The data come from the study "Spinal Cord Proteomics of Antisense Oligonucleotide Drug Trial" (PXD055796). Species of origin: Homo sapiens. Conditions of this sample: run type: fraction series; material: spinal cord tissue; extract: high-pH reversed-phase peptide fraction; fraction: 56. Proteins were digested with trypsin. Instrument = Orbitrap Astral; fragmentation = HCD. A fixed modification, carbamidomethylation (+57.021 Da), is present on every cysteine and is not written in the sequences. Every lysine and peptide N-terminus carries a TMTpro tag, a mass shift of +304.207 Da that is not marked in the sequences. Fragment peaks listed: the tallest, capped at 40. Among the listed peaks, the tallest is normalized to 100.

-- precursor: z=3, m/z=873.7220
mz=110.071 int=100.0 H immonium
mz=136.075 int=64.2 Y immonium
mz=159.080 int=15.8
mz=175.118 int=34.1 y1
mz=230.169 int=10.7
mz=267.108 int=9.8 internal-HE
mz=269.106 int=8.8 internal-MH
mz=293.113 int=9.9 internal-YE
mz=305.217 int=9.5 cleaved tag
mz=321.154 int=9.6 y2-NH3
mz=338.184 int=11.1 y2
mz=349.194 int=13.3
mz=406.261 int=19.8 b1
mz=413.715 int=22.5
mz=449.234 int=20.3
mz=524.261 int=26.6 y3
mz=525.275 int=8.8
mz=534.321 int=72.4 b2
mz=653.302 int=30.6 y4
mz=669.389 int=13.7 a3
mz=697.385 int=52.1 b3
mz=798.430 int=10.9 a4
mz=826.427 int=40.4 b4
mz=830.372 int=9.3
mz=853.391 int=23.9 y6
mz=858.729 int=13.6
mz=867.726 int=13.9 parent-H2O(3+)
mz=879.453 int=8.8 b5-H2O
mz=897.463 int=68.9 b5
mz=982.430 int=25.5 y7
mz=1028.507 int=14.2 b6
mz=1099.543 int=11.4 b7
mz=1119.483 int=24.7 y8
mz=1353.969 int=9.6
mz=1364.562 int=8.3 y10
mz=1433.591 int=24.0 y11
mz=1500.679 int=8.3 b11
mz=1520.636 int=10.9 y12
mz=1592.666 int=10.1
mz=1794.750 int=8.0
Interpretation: TQYEAMASS(-h2o)NMHEAEEWYR
How sure: more likely than not
Also possible: TQYEAMAS(-h2o)SNMHEAEEWYR (less likely)